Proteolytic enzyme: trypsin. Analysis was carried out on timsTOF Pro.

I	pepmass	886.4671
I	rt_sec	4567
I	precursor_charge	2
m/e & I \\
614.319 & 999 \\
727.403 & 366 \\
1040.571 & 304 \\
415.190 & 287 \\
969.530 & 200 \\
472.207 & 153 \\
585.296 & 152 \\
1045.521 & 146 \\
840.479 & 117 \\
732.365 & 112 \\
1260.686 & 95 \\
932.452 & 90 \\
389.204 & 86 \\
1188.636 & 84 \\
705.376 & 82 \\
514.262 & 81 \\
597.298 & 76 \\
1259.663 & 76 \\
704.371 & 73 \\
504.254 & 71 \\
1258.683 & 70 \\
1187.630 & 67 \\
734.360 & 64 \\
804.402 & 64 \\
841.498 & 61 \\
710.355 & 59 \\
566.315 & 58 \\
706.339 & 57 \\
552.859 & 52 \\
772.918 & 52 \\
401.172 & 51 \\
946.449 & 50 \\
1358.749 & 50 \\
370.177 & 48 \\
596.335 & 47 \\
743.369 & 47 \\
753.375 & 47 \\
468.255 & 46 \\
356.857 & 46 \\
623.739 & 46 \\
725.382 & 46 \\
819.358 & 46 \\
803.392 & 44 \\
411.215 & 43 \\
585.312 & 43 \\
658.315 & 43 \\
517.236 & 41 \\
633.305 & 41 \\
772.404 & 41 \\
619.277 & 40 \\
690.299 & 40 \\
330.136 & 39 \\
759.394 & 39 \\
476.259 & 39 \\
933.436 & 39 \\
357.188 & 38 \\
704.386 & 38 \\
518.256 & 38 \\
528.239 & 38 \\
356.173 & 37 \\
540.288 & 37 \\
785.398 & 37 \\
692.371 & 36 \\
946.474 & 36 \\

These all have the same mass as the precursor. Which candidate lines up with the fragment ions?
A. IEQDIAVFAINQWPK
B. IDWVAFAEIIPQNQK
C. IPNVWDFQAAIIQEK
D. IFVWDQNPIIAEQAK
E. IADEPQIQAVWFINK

Final answer: B, IDWVAFAEIIPQNQK.

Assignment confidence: 99%
Annotated peaks: y3 = 389.204 | y5 = 614.319 | y6 = 727.403 | y7 = 840.479 | y8 = 969.530 | y9 = 1040.571 | y10 = 1187.630 | y11 = 1258.683 | y13²⁺ = 772.404 | b3 = 415.190 | b4 = 514.262 | b5 = 585.296 | b6 = 732.365 | b7 = 803.392 | b8 = 932.452 | b9 = 1045.521 | y5-NH3 = 597.298 | y8-H2O²⁺ = 476.259 | y10-H2O²⁺ = 585.312 | b7-H2O = 785.398 | a6 = 704.371 | internal-WVA = 357.188 | internal-WVAF = 504.254 | y10+i = 1188.636